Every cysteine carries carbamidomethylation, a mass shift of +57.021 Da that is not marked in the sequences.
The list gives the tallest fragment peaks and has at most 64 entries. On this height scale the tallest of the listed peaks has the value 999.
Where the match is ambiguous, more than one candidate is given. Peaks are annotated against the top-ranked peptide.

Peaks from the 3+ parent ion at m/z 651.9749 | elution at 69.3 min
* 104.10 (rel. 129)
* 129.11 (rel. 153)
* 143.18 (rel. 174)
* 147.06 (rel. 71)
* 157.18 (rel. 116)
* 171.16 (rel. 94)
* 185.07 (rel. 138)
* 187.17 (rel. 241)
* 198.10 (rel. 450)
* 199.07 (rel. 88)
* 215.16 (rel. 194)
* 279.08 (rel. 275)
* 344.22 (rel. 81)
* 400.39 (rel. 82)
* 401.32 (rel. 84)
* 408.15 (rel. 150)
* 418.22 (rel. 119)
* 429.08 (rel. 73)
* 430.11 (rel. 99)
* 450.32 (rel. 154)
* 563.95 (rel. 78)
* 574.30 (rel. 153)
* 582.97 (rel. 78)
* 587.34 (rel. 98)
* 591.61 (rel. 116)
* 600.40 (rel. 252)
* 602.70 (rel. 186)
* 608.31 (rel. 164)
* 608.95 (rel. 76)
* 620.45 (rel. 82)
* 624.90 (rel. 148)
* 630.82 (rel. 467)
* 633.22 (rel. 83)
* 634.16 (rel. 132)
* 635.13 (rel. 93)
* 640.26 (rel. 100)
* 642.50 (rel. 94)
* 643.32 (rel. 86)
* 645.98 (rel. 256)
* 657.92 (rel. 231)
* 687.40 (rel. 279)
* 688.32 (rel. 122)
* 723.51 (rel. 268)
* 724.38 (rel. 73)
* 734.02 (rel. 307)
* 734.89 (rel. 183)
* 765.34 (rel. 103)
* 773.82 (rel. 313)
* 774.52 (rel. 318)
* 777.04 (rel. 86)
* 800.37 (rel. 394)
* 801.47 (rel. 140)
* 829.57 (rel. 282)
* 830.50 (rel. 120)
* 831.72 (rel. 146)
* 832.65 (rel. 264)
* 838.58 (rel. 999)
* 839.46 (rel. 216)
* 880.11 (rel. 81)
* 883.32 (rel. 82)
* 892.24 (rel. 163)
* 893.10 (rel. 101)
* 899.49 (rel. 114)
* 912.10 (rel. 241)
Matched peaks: 147.06 (y1), 418.22 (y4), 574.30 (y5), 687.40 (y6), 800.37 (y7), 899.49 (y8), 450.32 (y8^2), 600.40 (y11^2), 657.92 (y12^2), 723.51 (y13^2), 773.82 (y14^2), 838.58 (y15^2), 912.10 (y16^2), 279.08 (b2), 408.15 (b3), 640.26 (b5), 883.32 (b7), 634.16 (b11^2), 129.11 (y1-H2O), 104.10 (Imm-M), 688.32 (y6 iso1), 801.47 (y7 iso1)
Rank 1: MM(ox)ETMDQGDVIIRPSSK
Certainty: 0.60
Alternative assignments: M(ox)METMDQGDVIIRPSSK (0.40)
Same sequence; the site is what is uncertain.
Observed mass: 1952.903 Da

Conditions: The sample analysed here came from Mus musculus. Experimental condition: material: cells; treatment: bait: wild-type EGFP-ANKRD11. The protein sample was treated with trypsin for digestion. Fragmentation used: HCD. Fragment tolerance: 0.5 m/z.